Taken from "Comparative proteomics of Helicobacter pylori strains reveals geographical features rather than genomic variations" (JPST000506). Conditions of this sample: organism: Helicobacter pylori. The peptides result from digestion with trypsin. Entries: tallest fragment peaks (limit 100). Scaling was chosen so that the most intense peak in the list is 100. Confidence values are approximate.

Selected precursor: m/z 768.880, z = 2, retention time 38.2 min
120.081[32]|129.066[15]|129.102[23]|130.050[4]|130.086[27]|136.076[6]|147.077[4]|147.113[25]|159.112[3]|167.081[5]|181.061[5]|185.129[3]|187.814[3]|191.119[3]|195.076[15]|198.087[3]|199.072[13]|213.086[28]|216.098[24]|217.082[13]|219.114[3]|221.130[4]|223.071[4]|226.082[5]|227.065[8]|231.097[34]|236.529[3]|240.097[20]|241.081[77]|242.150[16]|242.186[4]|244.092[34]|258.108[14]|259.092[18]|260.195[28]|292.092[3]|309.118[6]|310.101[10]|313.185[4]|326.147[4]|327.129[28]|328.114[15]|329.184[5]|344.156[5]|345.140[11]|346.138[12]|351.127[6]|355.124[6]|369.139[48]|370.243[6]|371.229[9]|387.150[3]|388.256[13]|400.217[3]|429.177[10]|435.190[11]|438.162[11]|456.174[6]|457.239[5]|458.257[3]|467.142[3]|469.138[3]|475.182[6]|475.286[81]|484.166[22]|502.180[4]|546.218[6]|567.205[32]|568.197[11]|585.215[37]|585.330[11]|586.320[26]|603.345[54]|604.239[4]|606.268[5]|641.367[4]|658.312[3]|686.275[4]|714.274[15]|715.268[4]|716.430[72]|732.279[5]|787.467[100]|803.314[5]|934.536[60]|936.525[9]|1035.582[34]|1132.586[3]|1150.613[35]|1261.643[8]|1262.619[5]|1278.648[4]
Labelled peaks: y1 147.113 | y2 260.195 | y3 388.256 | y4 475.286 | y5 603.345 | y6 716.430 | y7 787.467 | y8 934.536 | y9 1035.582 | y10 1150.613 | b2 259.092 | b3 387.150 | b4 502.180 | y1-H2O 129.102 | y1-NH3 130.086 | y2-H2O 242.186 | y3-H2O 370.243 | y3-NH3 371.229 | y4-NH3 458.257 | y5-H2O 585.330 | y5-NH3 586.320 | y11-NH3 1261.643 | b2-H2O 241.081 | b3-H2O 369.139 | b4-H2O 484.166 | b5-H2O 585.215 | b6-H2O 732.279 | b7-H2O 803.314 | a2 231.097 | int. AL 185.129 | int. FA-CO 191.119 | int. QS-H2O 198.087 | int. DT-H2O 199.072 | int. QS 216.098 | int. DT 217.082 | int. FA 219.114 | int. EQ-H2O 240.097 | int. LQ 242.150 | int. QD 244.092 | int. EQ 258.108 | int. ALQ 313.185 | int. QSQ-H2O 326.147 | int. QDT-H2O 327.129 | int. LQS 329.184 | int. QSQ 344.156 | int. QDT 345.140 | int. ALQS 400.217 | int. DTFA 435.190 | int. LQSQ 457.239 | Imm-F 120.081
Peptide call: EEQDTFALQSQLK (0.99)
Calculated monoisotopic mass: 1535.7468 Da
Bond coverage: 11 of 12
From protein: Acetyl-CoA C-acetyltransferase (F7218_07425, A0A7K1P1U1)
Organism: Helicobacter pylori
Measured neutral mass: 1535.745 Da
Residues the ladder does not order: none